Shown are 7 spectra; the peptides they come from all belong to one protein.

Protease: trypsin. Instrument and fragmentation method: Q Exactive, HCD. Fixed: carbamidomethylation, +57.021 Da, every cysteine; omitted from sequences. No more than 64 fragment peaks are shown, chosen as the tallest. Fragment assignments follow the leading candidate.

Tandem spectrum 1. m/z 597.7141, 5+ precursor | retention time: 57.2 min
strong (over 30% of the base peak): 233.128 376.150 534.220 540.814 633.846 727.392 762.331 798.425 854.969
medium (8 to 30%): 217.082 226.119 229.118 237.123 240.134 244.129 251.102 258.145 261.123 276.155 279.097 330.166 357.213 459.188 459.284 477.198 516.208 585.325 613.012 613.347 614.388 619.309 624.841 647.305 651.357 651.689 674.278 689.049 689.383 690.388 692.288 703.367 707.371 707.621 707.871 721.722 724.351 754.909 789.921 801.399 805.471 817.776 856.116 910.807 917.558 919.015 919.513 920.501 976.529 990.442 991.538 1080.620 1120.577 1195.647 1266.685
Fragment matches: y10 2+ (633.846); internal-PYD (376.150); internal-PY-CO (233.128); y13 2+ (798.425); y18 3+ (727.392); y8 2+ (540.814); b5 (534.220); y14 2+ (854.969); y11 2+ (690.388); y2 (276.155); y2-H2O (258.145); internal-PY (261.123); internal-DK (244.129); y17 3+ isotope (689.383); b7-H2O (674.278); y16 3+ isotope (651.689); y10 (1266.685); internal-LD (229.118); y22 3+ (856.116); y17 3+ (689.049); b5-H2O (516.208); internal-DT (217.082); internal-PYDTGL (647.305); y5 (614.388); internal-TPYD (477.198); y16 3+ (651.357); y15 3+ isotope (613.347); internal-LDK (357.213); y8 (1080.620); y12 2+ (754.909); y7 (917.558); internal-YD-CO (251.102); y9 (1195.647); y15 2+ isotope (919.513); y7 2+ (459.284); y16 2+ (976.529); b7 (692.288); internal-LSE (330.166); y15 3+ (613.012); y10-H2O 2+ (624.841); internal-YD (279.097); y15 2+ (919.015); y21 3+ (817.776)
Candidate peptides:
- GTPYDTGLDLDKLSEIADYFRPLKEK, probability 0.99

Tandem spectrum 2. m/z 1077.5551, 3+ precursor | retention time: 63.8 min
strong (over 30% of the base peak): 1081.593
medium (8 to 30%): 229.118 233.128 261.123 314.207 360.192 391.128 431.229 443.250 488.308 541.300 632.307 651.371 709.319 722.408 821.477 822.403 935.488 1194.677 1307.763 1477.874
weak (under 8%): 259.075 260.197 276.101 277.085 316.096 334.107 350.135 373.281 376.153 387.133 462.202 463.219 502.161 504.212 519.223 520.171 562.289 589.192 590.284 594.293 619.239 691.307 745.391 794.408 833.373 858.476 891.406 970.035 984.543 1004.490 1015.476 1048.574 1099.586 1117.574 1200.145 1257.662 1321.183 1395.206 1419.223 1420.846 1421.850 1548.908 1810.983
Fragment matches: y9 (1081.593); y10 (1194.677); y11 (1307.763); internal-PYVAYD (709.319); y6 (722.408); b3 (314.207); internal-PY (261.123); internal-PYV (360.192); y13 (1477.874); y5 (651.371); y4 (488.308); internal-PYVA (431.229); internal-PY-CO (233.128); y7 (821.477); internal-VE (229.118); b4 (443.250); y9 2+ (541.300); internal-M[Oxidation]GAD (391.128); y3 (373.281); internal-EM[Oxidation] (277.085); y2 (260.197); internal-VEM[Oxidation] (376.153); y8 (984.543); internal-AYDL (463.219); internal-EM[Oxidation]G-H2O (316.096); internal-AYD (350.135); internal-EM[Oxidation]-H2O (259.075); y24 2+ (1321.183); b8 (833.373); y14 (1548.908); y17 2+ (970.035); internal-PYVAY (594.293); internal-KDM[Oxidation]A (462.202); b10-H2O (1015.476); internal-EM[Oxidation]G (334.107); y12 isotope (1421.850); y12 (1420.846); a5 (562.289); b5 (590.284); y19 2+ (1099.586); y16 (1810.983); internal-M[Oxidation]GA (276.101)
Candidate peptides:
- TLVEM[Oxidation]GADSICVKDM[Oxidation]AGLLLPYVAYDLIK, probability 0.99

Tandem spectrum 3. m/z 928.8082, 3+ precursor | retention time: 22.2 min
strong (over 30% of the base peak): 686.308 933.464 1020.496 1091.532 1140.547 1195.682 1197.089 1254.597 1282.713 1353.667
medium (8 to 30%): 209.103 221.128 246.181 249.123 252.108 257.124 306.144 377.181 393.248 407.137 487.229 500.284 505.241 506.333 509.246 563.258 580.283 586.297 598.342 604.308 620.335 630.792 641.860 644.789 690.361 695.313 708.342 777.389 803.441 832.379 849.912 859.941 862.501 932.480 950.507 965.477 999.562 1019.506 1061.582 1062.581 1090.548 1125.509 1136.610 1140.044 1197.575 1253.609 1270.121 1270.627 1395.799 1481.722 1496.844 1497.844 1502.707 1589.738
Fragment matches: y10 (1195.682); y11 (1282.713); b13-H2O 2+ (686.308); b21 2+ isotope (1140.547); b11 2+ (563.258); b13 2+ (695.313); y10 2+ (598.342); y2 (246.181); b10 (965.477); y11 2+ (641.860); y8 2+ (500.284); y8 (999.562); b23 2+ isotope (1270.627); b7 (708.342); b21 2+ (1140.044); y7 (862.501); b6 (580.283); b5 (509.246); y3 (393.248); b12 2+ (644.789); internal-AQG (257.124); y12 (1395.799); y4 (506.333); internal-GGH (252.108); b11 (1125.509); y13 isotope (1497.844); b15 (1589.738); y13 (1496.844); b23 2+ (1270.121); b14 (1502.707); internal-PVHNLE (690.361)
Candidate peptides:
- KEGGHAQGTVCYTISPVHNLELFVK, probability 0.99

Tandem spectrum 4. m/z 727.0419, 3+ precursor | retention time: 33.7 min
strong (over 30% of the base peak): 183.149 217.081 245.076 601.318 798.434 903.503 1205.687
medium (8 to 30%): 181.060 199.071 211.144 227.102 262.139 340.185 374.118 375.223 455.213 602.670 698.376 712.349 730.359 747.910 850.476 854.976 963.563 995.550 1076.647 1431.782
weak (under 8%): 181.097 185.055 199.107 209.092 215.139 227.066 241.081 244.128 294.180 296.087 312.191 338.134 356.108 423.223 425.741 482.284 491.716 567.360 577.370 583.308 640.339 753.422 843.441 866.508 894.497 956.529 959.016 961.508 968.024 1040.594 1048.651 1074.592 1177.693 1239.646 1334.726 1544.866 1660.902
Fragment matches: a2 (217.081); b2 (245.076); y16 2+ (903.503); y5 (601.318); y14 2+ (798.434); internal-PI-CO (183.149); y2 (262.139); internal-EP (227.102); y3 (375.223); y15 2+ (854.976); internal-PELD (455.213); y6 (730.359); b3 (374.118); y6-H2O (712.349); y16 3+ (602.670); internal-PI (211.144); y13 2+ (747.910); internal-EPI (340.185); y12 2+ (698.376); internal-EP-H2O (209.092); y11 (1239.646); y8 (956.529); y17 2+ (968.024); internal-PITVR (567.360); y7 (843.441); internal-EP-CO (199.107); internal-PIT (312.191); b3-H2O (356.108); internal-IT (215.139); y17-H2O 2+ (959.016); b2-H2O (227.066); y5-H2O (583.308); y16-H2O 2+ (894.497); y2-H2O (244.128); internal-PIT-H2O (294.180)
Candidate peptides:
- DEEPITVRPADLIEPELDK, probability 0.99

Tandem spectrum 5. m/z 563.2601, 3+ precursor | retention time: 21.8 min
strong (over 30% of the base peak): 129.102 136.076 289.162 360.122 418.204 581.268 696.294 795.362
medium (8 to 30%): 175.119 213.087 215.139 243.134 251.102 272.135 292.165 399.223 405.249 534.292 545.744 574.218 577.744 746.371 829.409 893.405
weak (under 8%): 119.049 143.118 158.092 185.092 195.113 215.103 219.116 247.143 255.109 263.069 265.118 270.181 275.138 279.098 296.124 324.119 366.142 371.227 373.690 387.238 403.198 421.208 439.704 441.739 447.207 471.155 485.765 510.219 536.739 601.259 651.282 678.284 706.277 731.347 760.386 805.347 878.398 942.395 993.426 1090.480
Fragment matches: y5 (696.294); y4 (581.268); Imm-Y (136.076); y2 (289.162); y6 (795.362); internal-PDM[Oxidation] (360.122); y3 (418.204); b2 (292.165); b6 (746.371); b4 (534.292); y1 (175.119); internal-PD (213.087); b7 (893.405); y2-NH3 (272.135); b9-NH3 2+ (545.744); b3 (405.249); internal-IE (243.134); internal-DY-CO (251.102); internal-IE-CO (215.139); y9 2+ (577.744); b7-CH4SO (829.409); internal-PDM[Oxidation]VD (574.218); internal-DM[Oxidation] (263.069); b7 2+ (447.207); b6 2+ (373.690); b9-NH3 (1090.480); y5-H2O (678.284); b2-NH3 (275.138); y1-NH3 (158.092); b3-H2O (387.238); internal-KIE (371.227); y7-CH4SO (878.398); internal-VD (215.103); internal-PD-CO (185.092); y8-CH4SO (993.426); internal-DY (279.098); y7 (942.395)
Candidate peptides:
- YKIEPDM[Oxidation]VDYENR, probability 0.99

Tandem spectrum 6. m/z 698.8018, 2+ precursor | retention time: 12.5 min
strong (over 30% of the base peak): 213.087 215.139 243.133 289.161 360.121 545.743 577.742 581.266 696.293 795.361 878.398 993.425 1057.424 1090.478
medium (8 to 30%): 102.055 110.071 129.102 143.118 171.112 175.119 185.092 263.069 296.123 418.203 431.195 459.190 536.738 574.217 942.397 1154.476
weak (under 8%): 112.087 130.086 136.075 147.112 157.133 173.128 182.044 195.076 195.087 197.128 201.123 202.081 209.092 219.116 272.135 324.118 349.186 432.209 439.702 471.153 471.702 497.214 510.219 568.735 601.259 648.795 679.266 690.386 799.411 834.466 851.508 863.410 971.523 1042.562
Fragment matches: y9 2+ (577.742); a2 (215.139); y5 (696.293); y4 (581.266); internal-PD (213.087); y9-CH4SO (1090.478); internal-PDM[Oxidation] (360.121); y9-CH4SO 2+ (545.743); y6 (795.361); b2 (243.133); y2 (289.161); y8-CH4SO (993.425); y7-CH4SO (878.398); y8 (1057.424); y1 (175.119); internal-PD-CO (185.092); y9 (1154.476); y7 (942.397); y3 (418.203); internal-DM[Oxidation] (263.069); Imm-E (102.055); internal-PDM[Oxidation]VD (574.217); internal-PDM[Oxidation]V (459.190); y2-NH3 (272.135); Imm-Y (136.075); y9-H2O 2+ (568.735); y7 2+ (471.702); y7-CH4SO 2+ (439.702); Imm-R-NH3 (112.087); y5-NH3 (679.266)
Candidate peptides:
- IEPDM[Oxidation]VDYENR, probability 0.90

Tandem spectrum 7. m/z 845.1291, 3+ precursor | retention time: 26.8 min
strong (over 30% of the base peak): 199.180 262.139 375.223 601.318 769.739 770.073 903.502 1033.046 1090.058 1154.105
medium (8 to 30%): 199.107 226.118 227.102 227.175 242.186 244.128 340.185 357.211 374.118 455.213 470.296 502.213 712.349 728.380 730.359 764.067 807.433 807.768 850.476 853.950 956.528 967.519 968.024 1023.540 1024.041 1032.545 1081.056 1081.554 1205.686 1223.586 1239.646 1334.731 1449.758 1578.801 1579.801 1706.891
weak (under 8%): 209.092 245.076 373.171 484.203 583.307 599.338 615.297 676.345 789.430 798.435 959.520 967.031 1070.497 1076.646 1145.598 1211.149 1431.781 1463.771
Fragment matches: y20 3+ isotope (770.073); y5 (601.318); y19 2+ (1090.058); y16 2+ (903.502); a2 (199.180); y20 3+ (769.739); y2 (262.139); y20 2+ (1154.105); y18 2+ isotope (1033.046); y3 (375.223); internal-EP (227.102); y18 2+ (1032.545); internal-PELD (455.213); y21 3+ isotope (807.768); y17 2+ (968.024); internal-LK (242.186); b4 (470.296); y2-H2O (244.128); b2 (227.175); y19-NH3 2+ (1081.554); b6 (728.380); internal-KDEE (502.213); y8 (956.528); y18-H2O 2+ isotope (1024.041); y6 (730.359); y21 3+ (807.433); internal-EPI (340.185); y6-H2O (712.349); internal-EP-CO (199.107); y19-H2O 2+ (1081.056); y3-H2O (357.211); y11 (1239.646); internal-DEE (374.118); y18-H2O 2+ (1023.540); y5-H2O (583.307); b5 (599.338); b14 2+ (789.430); y14 2+ (798.435); internal-DE (245.076); internal-EP-H2O (209.092); b17 2+ (967.031); y20-NH3 2+ (1145.598); internal-KDE (373.171)
Candidate peptides:
- ILKDEEPITVRPADLIEPELDK, probability 0.99

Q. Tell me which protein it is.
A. Conserved carboxylase region (Cthe_0701, A3DDA7, Acetivibrio thermocellus).

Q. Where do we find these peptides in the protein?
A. KEGGHAQGTVCYTISPVHNLELFVK (134-158), TLVEMGADSICVKDMAGLLLPYVAYDLIK (162-190), GTPYDTGLDLDKLSEIADYFRPLKEK (251-276), ILKDEEPITVRPADLIEPELDK (391-412), DEEPITVRPADLIEPELDK (394-412), YKIEPDMVDYENR (449-461), IEPDMVDYENR (451-461).

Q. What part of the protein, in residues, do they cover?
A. 25% (115 of 465 residues).